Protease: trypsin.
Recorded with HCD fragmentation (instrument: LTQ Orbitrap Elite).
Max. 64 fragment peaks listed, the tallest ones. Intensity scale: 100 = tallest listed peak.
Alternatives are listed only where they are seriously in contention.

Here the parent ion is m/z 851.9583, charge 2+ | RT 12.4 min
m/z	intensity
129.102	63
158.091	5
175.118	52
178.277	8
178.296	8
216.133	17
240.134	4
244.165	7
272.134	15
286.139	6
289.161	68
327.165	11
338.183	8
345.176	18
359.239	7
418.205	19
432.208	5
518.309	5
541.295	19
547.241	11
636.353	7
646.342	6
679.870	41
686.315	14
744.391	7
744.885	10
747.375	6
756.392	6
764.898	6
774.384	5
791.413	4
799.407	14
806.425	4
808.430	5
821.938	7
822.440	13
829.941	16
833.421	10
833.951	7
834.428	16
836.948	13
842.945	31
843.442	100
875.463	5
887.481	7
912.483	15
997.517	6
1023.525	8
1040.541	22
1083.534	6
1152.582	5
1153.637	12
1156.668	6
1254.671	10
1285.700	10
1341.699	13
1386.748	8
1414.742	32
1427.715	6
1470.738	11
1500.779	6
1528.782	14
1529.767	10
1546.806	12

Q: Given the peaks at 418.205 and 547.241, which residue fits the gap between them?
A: Between the peaks lies a gap of 129.036, matching glutamate (E), for which the residue mass is 129.043.

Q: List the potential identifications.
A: SKESTLQLIREENR, 0.99

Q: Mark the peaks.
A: y1-NH3 158.091, y1 175.118, b2 216.133, y2-NH3 272.134, y2 289.161, b3-H2O 327.165, b3 345.176, y3 418.205, b4 432.208, y4 547.241, y10^2 636.353, b6 646.342, y11^2 679.870, y5-NH3 686.315, y12^2 744.391, b7-H2O 756.392, b13^2 764.898, b7 774.384, y6-NH3 799.407, y13^2 808.430, precursor-H2O^2 842.945, precursor-NH3^2 843.442, b8 887.481, y7-NH3 912.483, y8-NH3 1040.541, y9-NH3 1153.637, b10 1156.668, y10-NH3 1254.671, b11 1285.700, y11-NH3 1341.699, a12 1386.748, b12 1414.742, y12-NH3 1470.738, b13 1528.782

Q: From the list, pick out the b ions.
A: b2, b3, b4, b6, b7, b8, b10, b11, b12 and b13.